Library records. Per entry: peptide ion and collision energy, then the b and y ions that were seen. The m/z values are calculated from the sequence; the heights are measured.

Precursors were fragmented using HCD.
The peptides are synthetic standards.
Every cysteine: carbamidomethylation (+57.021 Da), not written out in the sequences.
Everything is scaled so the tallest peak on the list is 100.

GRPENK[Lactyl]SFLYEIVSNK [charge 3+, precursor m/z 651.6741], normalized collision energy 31
131.0815 [63] "y2²⁺"
147.1128 [60] "y1"
214.1299 [22] "b2"
261.1557 [24] "y2"
345.1951 [6] "y6²⁺"
348.1878 [61] "y3"
377.6957 [39] "b6²⁺"
421.2118 [25] "b7²⁺"
426.7267 [5] "y7²⁺"
440.2252 [12] "b4"
447.2562 [60] "y4"
494.7460 [27] "b8²⁺"
551.2880 [34] "b9²⁺"
554.2681 [17] "b5"
560.3402 [44] "y5"
632.8196 [8] "b10²⁺"
689.3828 [55] "y6"
697.3409 [3] "b11²⁺"
754.3842 [18] "b6"
803.4172 [7] "b13²⁺"
841.4163 [51] "b7"
852.4462 [100] "y7"
965.5302 [40] "y8"
988.4847 [52] "b8"
1101.5687 [36] "b9"
1112.5986 [12] "y9"
1199.6306 [6] "y10"
1264.6321 [3] "b10"
1393.6747 [2] "b11"
1506.7587 [1] "b12"

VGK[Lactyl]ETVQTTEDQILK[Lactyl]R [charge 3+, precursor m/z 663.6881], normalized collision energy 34
157.0972 [11] "b2"
175.1190 [100] "y1"
244.6632 [3] "y3²⁺"
357.2133 [9] "b3"
375.2350 [16] "y2"
486.2558 [6] "b4"
488.3191 [35] "y3"
573.2878 [21] "b10²⁺"
587.3035 [9] "b5"
601.4032 [18] "y4"
686.3719 [6] "b6"
729.4617 [16] "y5"
752.4043 [8] "y12²⁺"
814.4305 [3] "b7"
844.4887 [26] "y6"
973.5313 [18] "y7"
1074.5790 [16] "y8"
1175.6266 [9] "y9"

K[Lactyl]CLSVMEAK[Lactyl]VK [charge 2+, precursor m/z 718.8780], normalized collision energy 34
147.1128 [30] "y1"
246.1812 [11] "y2"
446.2973 [24] "y3"
517.3344 [29] "y4"
646.3770 [23] "y5"
777.4175 [55] "y6"
876.4859 [29] "y7"
963.5179 [92] "y8"
1076.6021 [100] "y9"

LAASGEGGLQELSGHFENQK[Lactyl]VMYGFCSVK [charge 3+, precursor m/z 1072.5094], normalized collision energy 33
147.1128 [18] "y1"
185.1284 [100] "b2"
246.1812 [10] "y2"
256.1656 [25] "b3"
333.2133 [15] "y3"
343.1976 [7] "b4"
400.2191 [5] "b5"
643.3046 [6] "b8"
697.3338 [13] "y6"
1001.9611 [11] "y16²⁺"
1013.4898 [8] "b11"

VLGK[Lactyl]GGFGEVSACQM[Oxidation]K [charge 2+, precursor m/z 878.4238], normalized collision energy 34
147.1128 [45] "y1"
213.1598 [100] "b2"
270.1812 [49] "b3"
294.1482 [22] "y2"
731.8534 [36] "b14²⁺"
743.8369 [22] "y13²⁺"
839.3750 [43] "y7"

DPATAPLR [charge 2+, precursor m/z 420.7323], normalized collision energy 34
175.1190 [93] "y1"
213.0870 [48] "b2"
284.1241 [19] "b3"
288.2030 [10] "y2"
363.2189 [5] "y7²⁺"
385.1718 [2] "b4"
385.2558 [54] "y3"
456.2929 [52] "y4"
557.3406 [100] "y5"
628.3777 [85] "y6"
725.4304 [4] "y7"

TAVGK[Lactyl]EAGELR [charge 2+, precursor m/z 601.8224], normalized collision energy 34
173.0921 [7] "b2"
175.1190 [29] "y1"
272.1605 [3] "b3"
288.2030 [2] "y2"
329.1819 [2] "b4"
417.2456 [21] "y3"
458.2245 [1] "b9²⁺"
474.2671 [100] "y4"
545.3042 [3] "y5"
658.3406 [6] "b6"
729.3777 [5] "b7"
786.3992 [6] "b8"